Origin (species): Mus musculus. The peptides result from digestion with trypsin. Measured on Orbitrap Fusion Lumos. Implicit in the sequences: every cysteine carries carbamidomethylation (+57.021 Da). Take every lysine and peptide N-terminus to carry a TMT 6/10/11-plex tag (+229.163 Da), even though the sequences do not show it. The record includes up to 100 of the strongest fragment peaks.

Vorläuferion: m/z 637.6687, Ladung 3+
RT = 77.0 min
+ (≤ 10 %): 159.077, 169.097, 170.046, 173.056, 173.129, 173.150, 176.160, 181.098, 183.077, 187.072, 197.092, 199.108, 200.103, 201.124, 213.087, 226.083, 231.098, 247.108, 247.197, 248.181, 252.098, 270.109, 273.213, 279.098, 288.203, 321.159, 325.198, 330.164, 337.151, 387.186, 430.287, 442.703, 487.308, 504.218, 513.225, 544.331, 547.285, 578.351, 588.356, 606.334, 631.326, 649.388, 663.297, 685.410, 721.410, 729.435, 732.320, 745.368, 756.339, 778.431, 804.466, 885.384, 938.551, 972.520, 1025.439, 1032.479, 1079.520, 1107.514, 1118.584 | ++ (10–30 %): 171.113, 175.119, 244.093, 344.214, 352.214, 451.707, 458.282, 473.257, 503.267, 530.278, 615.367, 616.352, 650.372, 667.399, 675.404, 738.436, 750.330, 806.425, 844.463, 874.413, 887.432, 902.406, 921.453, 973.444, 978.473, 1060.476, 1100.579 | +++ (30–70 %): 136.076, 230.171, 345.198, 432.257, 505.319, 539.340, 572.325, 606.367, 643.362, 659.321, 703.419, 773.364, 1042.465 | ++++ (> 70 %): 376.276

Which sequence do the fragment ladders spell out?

Charge 3+ and m/z 637.6687 put the neutral mass of the precursor at 1909.984 Da.

The y ions, taken from the C-terminus, build up from water plus a proton (19.018):
y1 376.276: +357.258 = K(+229.16)
y2 539.340: +163.064 = Y
y3 667.399: +128.059 = Q
y4 738.436: +71.037 = A
y6 938.551: +200.115 = tentatively L/I + S, or T + V, order unknown
MH+ - last y ion: 972.44 = a gap of unknown composition

For the b series, read from the N-terminus and start from a proton (1.007):
b1 344.214: +343.207 = N with the terminal +229.16
b2 473.257: +129.043 = E
b3 530.278: +57.021 = G
b4 659.321: +129.043 = E
b5 773.364: +114.043 = N
b6 902.406: +129.042 = E
b7 973.444: +71.038 = A
b8 1060.476: +87.032 = S

From b 1060.476, y 738.436 and the neutral mass: 113.09 = L/I

The peptide comes out as NEGENEASLAQYK, calculated mass 1909.979 Da. Note that the steps do not separate L from I.

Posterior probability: 0.99
Marked peaks: 376.28 = y1 | 539.34 = y2 | 667.40 = y3 | 738.44 = y4 | 938.55 = y6 | 344.21 = b1 | 473.26 = b2 | 530.28 = b3 | 659.32 = b4 | 773.36 = b5 | 902.41 = b6 | 973.44 = b7 | 1060.48 = b8 | 649.39 = y3-H2O | 650.37 = y3-NH3 | 721.41 = y4-NH3 | 756.34 = b5-NH3 | 885.38 = b6-NH3 | 1042.47 = b8-H2O | 631.33 = a4 | 745.37 = a5 | 874.41 = a6 | 1032.48 = a8 | 136.08 = Y immonium | 230.17 = intact tag